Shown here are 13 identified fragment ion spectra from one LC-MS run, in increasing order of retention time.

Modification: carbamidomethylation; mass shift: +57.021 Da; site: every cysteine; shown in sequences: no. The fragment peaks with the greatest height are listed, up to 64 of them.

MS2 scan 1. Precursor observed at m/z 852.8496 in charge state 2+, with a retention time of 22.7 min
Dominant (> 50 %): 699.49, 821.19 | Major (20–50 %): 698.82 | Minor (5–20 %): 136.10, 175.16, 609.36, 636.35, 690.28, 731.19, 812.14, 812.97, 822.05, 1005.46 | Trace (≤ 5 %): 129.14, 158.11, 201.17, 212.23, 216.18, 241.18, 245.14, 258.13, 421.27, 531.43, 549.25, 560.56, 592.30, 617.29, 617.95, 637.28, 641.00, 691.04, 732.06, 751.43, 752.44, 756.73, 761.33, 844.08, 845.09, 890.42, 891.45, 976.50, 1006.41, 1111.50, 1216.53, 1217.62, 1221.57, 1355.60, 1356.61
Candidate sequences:
#1 EDYPNRDDTNYM[+15.9949]R (very likely, 90%)
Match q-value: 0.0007
Stretches of unproven order: E1-D2, Y3-D7, T9-M12
Peak annotations:
| m/z | ion |
|---|---|
| 731.19 | y11^2 |
| 136.10 | imm(Y) |
| 175.16 | y1 |
| 1005.46 | b8 |
| 844.08 | prec-18^2 |
| 1006.41 | b8 iso1 |
| 245.14 | b2 |
| 1355.60 | a11 |
| 890.42 | b7 |

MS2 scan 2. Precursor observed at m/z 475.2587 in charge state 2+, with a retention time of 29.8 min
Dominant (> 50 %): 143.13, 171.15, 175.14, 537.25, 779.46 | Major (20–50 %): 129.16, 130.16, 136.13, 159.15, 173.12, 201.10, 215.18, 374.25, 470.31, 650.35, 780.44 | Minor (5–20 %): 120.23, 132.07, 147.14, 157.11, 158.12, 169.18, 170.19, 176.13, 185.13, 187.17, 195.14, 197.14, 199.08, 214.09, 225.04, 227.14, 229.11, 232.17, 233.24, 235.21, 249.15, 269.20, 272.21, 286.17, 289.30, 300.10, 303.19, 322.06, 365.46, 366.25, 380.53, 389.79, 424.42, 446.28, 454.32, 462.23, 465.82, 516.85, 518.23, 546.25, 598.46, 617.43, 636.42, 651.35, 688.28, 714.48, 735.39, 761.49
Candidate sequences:
#1 AVEIYAQR (near certain, 99%)
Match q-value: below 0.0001
Stretches of unproven order: A1-V2
Peak annotations:
| m/z | ion |
|---|---|
| 143.13 | a2 |
| 175.14 | y1 |
| 171.15 | b2 |
| 779.46 | y6 |
| 537.25 | y4 |
| 650.35 | y5 |
| 136.13 | imm(Y) |
| 374.25 | y3 |
| 780.44 | y6 iso1 |
| 303.19 | y2 |
| 158.12 | y1-17 |
| 286.17 | y2-17 |
| 269.20 | y4^2 |
| 272.21 | a3 |
| 157.11 | y1-18 |
| 300.10 | b3 |
| 651.35 | y5 iso1 |

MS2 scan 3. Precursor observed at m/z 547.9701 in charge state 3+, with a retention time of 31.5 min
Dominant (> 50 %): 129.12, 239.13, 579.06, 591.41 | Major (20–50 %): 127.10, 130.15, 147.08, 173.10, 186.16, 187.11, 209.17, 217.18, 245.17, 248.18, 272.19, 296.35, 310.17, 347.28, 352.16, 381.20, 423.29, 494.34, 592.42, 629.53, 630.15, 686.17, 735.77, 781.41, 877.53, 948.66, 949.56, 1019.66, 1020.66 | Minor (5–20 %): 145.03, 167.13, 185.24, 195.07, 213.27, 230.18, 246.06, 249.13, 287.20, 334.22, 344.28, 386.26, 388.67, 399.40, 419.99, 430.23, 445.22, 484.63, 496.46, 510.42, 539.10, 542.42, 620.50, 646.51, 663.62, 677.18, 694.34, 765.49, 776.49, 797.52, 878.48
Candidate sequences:
#1 GDVLTHAATGKPFVTK (near certain, 99%)
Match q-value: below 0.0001
Stretches of unproven order: G1-D2, G10-K11
Peak annotations:
| m/z | ion |
|---|---|
| 591.41 | y5 |
| 129.12 | y1-18 |
| 579.06 | y11^2 |
| 1019.66 | y10 |
| 629.53 | y12^2 |
| 272.19 | b3 |
| 686.17 | y13^2 |
| 248.18 | y2 |
| 147.08 | y1 |
| 948.66 | y9 |
| 173.10 | b2 |
| 592.42 | y5 iso1 |
| 494.34 | y4 |
| 296.35 | y5^2 |
| 1020.66 | y10 iso1 |
| 347.28 | y3 |
| 877.53 | y8 |
| 949.56 | y9 iso1 |
| 735.77 | y14^2 |
| 776.49 | y7 |
| 145.03 | a2 |
| 510.42 | y10^2 |
| 694.34 | b7 |
| 765.49 | b8 |
| 230.18 | y2-18 |
| 878.48 | y8 iso1 |

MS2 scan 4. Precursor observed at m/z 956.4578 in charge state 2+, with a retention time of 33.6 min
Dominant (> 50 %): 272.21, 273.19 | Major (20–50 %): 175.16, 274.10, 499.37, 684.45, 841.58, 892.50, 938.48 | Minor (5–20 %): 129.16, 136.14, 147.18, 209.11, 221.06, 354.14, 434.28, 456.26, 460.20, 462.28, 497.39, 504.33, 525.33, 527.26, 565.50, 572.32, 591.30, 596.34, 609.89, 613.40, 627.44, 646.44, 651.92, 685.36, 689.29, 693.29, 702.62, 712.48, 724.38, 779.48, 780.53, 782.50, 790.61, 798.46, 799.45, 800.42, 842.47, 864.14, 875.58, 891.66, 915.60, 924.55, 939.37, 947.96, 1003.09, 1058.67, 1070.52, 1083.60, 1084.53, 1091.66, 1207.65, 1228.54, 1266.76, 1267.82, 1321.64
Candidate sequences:
#1 KGYLEDDEYDGKPNLR (near certain, 99%)
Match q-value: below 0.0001
Stretches of unproven order: Y3-L4, E8-Y9, P13-L15
Peak annotations:
| m/z | ion |
|---|---|
| 684.45 | y6 |
| 175.16 | y1 |
| 499.37 | y4 |
| 892.50 | y15^2 |
| 799.45 | y7 |
| 685.36 | y6 iso1 |
| 434.28 | a4 |
| 1228.54 | b10 |
| 1321.64 | y11 |
| 782.50 | y13^2 or y7-17 |
| 627.44 | y5 |
| 591.30 | b5 |
| 462.28 | b4 |
| 689.29 | b6-17 |
| 864.14 | y14^2 |
| 1091.66 | y9 |
| 136.14 | imm(Y) |

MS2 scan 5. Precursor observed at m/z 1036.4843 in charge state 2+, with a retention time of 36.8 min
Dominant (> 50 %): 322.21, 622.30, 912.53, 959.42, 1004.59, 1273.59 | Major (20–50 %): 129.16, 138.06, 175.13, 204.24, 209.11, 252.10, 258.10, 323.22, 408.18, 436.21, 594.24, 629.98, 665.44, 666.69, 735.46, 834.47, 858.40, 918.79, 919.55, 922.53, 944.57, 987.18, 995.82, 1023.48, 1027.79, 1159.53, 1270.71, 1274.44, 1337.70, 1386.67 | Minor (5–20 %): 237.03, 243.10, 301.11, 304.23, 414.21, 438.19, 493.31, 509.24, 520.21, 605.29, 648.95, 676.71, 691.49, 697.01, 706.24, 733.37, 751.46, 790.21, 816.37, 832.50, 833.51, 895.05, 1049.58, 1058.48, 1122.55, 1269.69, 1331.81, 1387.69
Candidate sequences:
#1 IAHNGEINTVTGNENWM[+15.9949]R (very likely, 95%)
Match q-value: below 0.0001
Stretches of unproven order: I1-A2, H3-N4, E6-I7, N8-T9, G12-N13, E14-M17
Peak annotations:
| m/z | ion |
|---|---|
| 322.21 | y2 or b3 |
| 622.30 | y4 or b6 |
| 944.57 | y16^2 |
| 1023.48 | y8 |
| 735.46 | b7 |
| 922.53 | y7 |
| 175.13 | y1 |
| 436.21 | b4 |
| 594.24 | a6 |
| 1337.70 | y11 |
| 1027.79 | prec-18^2 |
| 408.18 | a4 |
| 832.50 | b8-17 |
| 304.23 | b3-18 |
| 605.29 | b6-17 or y4-17 |
| 493.31 | b5 |
| 1049.58 | b10 |
| 751.46 | y5 |
| 1122.55 | y9 |
| 733.37 | y5-18 |

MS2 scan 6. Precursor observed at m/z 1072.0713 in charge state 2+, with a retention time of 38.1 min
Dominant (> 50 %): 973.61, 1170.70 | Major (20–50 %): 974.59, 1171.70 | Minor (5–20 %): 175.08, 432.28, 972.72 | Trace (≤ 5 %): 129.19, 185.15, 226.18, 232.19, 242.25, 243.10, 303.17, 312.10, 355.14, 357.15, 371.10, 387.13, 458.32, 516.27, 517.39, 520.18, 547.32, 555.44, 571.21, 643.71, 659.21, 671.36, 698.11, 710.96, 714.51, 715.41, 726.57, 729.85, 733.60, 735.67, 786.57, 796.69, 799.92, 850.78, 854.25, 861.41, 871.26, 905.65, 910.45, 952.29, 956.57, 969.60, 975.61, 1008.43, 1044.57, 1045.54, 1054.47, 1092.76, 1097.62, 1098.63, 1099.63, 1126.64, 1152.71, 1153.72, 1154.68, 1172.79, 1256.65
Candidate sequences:
#1 LEDQVKSAVEAGAKLTAAGER (very likely, 90%)
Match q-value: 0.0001
Stretches of unproven order: L1-E10, G12-A17, A18-E20
Peak annotations:
| m/z | ion |
|---|---|
| 973.61 | y10 |
| 1170.70 | b11 |
| 1171.70 | b11 iso1 |
| 974.59 | y10 iso1 |
| 175.08 | y1 |
| 432.28 | y4 |
| 1044.57 | y11 |
| 1153.72 | b11-17 |
| 1045.54 | y11 iso1 |
| 1154.68 | b11-17 iso1 |

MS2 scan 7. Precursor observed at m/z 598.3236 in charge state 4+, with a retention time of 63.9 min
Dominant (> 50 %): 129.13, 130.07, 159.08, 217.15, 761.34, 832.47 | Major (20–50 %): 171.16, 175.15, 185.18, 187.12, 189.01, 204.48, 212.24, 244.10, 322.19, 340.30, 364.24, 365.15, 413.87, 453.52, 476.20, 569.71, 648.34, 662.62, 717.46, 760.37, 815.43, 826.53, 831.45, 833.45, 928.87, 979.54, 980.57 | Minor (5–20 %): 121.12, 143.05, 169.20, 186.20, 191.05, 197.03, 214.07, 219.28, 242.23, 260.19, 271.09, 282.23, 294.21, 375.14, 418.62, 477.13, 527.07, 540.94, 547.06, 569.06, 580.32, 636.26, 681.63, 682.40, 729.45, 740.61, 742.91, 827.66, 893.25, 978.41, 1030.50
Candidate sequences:
#1 IKPPVAGGSNRDWWPNQLNLK (very likely, 90%)
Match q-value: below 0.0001
Stretches of unproven order: I1-K2, G7-W14, N16-N19, L20-K21
Peak annotations:
| m/z | ion |
|---|---|
| 129.13 | y1-18 |
| 159.08 | imm(W) |
| 826.53 | y7 |
| 413.87 | y7^2 |
| 717.46 | y19^3 |
| 928.87 | y16^2 |
| 322.19 | b3-17 |
| 831.45 | b15^2 |
| 260.19 | y2 |
| 242.23 | b2 |
| 978.41 | y17^2 |
| 827.66 | y7 iso1 |
| 893.25 | y15^2 |
| 729.45 | y6 |

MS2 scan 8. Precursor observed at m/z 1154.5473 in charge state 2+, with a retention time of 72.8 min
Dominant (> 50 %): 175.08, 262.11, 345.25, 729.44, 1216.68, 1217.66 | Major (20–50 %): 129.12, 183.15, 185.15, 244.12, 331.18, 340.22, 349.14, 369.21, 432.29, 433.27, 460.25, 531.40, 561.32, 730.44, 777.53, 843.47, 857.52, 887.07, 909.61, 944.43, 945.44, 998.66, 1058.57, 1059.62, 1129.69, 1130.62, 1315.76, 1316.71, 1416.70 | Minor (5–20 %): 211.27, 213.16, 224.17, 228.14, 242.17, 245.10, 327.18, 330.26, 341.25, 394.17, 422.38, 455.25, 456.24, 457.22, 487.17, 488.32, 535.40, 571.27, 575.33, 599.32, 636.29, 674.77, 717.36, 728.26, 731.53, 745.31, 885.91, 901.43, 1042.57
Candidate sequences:
#1 M[+15.9949]NSGPLEFTVSANTNPATDAVR (near certain, 99%)
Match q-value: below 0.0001
Stretches of unproven order: M1-N2, G4-E7, P16-A17, A20-V21
Peak annotations:
| m/z | ion |
|---|---|
| 1216.68 | y12 |
| 729.44 | y7 |
| 175.08 | y1 |
| 1217.66 | y12 iso1 |
| 345.25 | y3 |
| 262.11 | b2 |
| 1058.57 | y10 |
| 1129.69 | y11 |
| 730.44 | y7 iso1 |
| 843.47 | y8 |
| 1315.76 | y13 |
| 944.43 | y9 |
| 460.25 | y4 |
| 1130.62 | y11 iso1 |
| 561.32 | y5 |
| 1416.70 | y14 |
| 1059.62 | y10 iso1 |
| 349.14 | b3 |
| 244.12 | b2-18 |
| 331.18 | b3-18 |
| 717.36 | a7 |
| 599.32 | b6-17 |
| 745.31 | b7 |
| 728.26 | b7-17 |
| 327.18 | y3-18 |

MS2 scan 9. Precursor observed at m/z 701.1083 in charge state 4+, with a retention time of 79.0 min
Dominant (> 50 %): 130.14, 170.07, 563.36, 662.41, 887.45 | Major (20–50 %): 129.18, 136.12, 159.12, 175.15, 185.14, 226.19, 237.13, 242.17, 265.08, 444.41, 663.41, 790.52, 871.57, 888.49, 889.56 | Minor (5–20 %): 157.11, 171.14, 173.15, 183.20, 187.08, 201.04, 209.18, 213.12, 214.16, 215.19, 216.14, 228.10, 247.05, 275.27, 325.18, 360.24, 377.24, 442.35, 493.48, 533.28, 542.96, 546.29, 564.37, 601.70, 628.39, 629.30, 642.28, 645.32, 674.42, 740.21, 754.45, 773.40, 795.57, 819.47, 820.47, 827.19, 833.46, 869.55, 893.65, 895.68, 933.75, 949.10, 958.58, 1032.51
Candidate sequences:
#1 EYLKDHDTEGLKIQIMPQVWAMR (very likely, 90%)
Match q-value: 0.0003
Stretches of unproven order: E1-D5, H6-M16, A21-M22
Peak annotations:
| m/z | ion |
|---|---|
| 887.45 | y7 |
| 563.36 | y4 |
| 662.41 | y5 |
| 888.49 | y7 iso1 |
| 175.15 | y1 |
| 159.12 | imm(W) |
| 444.41 | y7^2 |
| 265.08 | a2 |
| 663.41 | y5 iso1 |
| 136.12 | imm(Y) |
| 790.52 | y6 |
| 564.37 | y4 iso1 |
| 377.24 | y3 |
| 360.24 | y3-17 |
| 325.18 | b5^2 |
| 773.40 | y6-17 |
| 546.29 | y4-17 |
| 949.10 | b16-18^2 |

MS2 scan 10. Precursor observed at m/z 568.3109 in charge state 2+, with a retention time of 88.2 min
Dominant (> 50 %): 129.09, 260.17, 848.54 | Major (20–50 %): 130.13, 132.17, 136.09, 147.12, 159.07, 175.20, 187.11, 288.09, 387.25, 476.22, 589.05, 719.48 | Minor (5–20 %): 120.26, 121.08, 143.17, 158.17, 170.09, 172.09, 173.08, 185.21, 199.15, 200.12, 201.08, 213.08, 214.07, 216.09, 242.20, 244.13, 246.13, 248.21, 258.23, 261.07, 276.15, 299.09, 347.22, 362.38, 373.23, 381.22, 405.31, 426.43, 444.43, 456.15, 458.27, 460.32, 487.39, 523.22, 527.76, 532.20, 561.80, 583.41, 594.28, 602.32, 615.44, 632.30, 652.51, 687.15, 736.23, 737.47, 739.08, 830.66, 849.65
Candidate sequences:
#1 TWEFQALLK (near certain, 99%)
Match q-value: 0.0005
Stretches of unproven order: T1-W2, F4-Q5
Peak annotations:
| m/z | ion |
|---|---|
| 260.17 | y2 or a2 |
| 848.54 | y7 |
| 129.09 | y1-18 |
| 159.07 | imm(W) |
| 288.09 | b2 |
| 719.48 | y6 |
| 147.12 | y1 |
| 849.65 | y7 iso1 |
| 373.23 | y3 |
| 444.43 | y4 |
| 242.20 | y2-18 |

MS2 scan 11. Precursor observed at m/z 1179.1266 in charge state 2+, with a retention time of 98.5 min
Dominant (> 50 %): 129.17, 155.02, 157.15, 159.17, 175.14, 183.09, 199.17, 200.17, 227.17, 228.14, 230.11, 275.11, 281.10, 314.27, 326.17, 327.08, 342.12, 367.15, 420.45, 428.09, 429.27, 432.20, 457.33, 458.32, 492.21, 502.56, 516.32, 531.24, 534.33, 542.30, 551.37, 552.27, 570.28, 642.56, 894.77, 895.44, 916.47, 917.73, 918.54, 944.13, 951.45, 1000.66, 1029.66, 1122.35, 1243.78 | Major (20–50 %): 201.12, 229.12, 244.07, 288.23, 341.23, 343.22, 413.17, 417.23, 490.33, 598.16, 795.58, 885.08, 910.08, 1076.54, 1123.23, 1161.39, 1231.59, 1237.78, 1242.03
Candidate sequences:
#1 GGPSTGLPTKTEQADLLQALFGR (very likely, 90%)
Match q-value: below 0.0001
Stretches of unproven order: P3-G6, P8-T9, K10-E12, Q13-D15, L16-A19, L20-G22
Peak annotations:
| m/z | ion |
|---|---|
| 894.77 | y16^2 |
| 175.14 | y1 |
| 492.21 | y4 |
| 917.73 | y8 |
| 1122.35 | y21^2 |
| 457.33 | b6 |
| 570.28 | b7 |
| 157.15 | y1-18 |
| 795.58 | y14^2 |
| 1231.59 | y11 |

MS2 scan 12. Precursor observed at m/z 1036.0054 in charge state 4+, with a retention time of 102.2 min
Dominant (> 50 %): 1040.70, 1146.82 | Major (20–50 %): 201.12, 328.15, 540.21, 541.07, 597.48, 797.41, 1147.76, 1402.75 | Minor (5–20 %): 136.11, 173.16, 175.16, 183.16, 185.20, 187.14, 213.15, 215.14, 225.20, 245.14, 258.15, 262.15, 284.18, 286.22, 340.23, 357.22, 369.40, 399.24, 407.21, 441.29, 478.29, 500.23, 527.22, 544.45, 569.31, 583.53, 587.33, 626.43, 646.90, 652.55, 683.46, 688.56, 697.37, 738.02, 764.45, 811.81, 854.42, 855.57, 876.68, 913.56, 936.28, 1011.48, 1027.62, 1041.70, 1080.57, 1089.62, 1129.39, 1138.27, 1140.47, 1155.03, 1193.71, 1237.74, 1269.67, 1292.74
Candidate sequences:
#1 SHAGFSPIGPELVTVDELPDPDDLELGAEINGETVQHSR (near certain, 99%)
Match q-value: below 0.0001
Stretches of unproven order: S1-H2, A3-F5, P7-I8, P10-E11, V15-L18, P19-D20, P21-A28, G32-T34
Peak annotations:
| m/z | ion |
|---|---|
| 1146.82 | y21^2 |
| 1040.70 | y19^2 |
| 597.48 | b12^2 |
| 797.41 | b8 |
| 854.42 | b9 |
| 913.56 | y8 |
| 1080.57 | b11 |
| 175.16 | y1 |
| 1140.47 | y10 |
| 587.33 | b6 |
| 399.24 | y3 |
| 1027.62 | y9 |
| 646.90 | b13^2 |
| 1193.71 | b12 |
| 527.22 | y4 |
| 245.14 | y2-17 |
| 1292.74 | b13 |
| 500.23 | b5 |
| 1269.67 | y11 |
| 262.15 | y2 |
| 225.20 | b2 |
| 697.37 | b14^2 |
| 855.57 | b9 iso1 |
| 569.31 | b6-18 |
| 626.43 | y5 |

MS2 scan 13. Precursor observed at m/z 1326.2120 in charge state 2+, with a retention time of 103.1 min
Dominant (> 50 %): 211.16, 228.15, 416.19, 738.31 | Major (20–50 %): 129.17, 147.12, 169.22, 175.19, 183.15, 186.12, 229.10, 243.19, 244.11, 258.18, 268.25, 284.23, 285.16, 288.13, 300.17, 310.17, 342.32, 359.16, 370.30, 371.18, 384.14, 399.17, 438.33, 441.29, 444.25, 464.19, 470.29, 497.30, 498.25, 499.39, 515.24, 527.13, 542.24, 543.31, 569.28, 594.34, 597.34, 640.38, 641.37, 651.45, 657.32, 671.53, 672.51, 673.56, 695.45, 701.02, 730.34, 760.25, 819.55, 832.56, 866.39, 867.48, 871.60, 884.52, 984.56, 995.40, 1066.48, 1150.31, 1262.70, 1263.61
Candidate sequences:
#1 VQVGMVGVNVPIPVPVAYHTFGGWK (near certain, 98%)
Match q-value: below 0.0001
Stretches of unproven order: V1-Q2, V3-G4, V6-G7, V8-N9, V10-I12, P13-V14, P15-V16, F21-W24
Peak annotations:
| m/z | ion |
|---|---|
| 228.15 | b2 |
| 211.16 | b2-17 |
| 1262.70 | y11 |
| 515.24 | b5 |
| 129.17 | y1-18 |
| 310.17 | b3-17 |
| 498.25 | b5-17 |
| 384.14 | b4 |
| 695.45 | y6 |
| 497.30 | b5-18 |
| 671.53 | b7 |
| 884.52 | b9 |
| 1263.61 | y11 iso1 |
| 832.56 | y7 |
| 597.34 | b6-17 |
| 594.34 | y5 |
| 147.12 | y1 |
| 867.48 | b9-17 |
| 866.39 | b9-18 |
| 1066.48 | y9 |
| 995.40 | y8 |
| 730.34 | y13^2 |

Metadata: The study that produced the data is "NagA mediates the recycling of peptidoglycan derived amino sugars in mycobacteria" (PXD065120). Taxonomy: Mycolicibacterium smegmatis. Recorded for this sample: material: whole cells; medium: Middlebrook 7H9; time: mid-exponential phase (OD600 0.8); genotype: wild type. Digest: trypsin. The peptides were measured on Orbitrap Fusion. The fragment scans are low resolution (about ±0.5 m/z).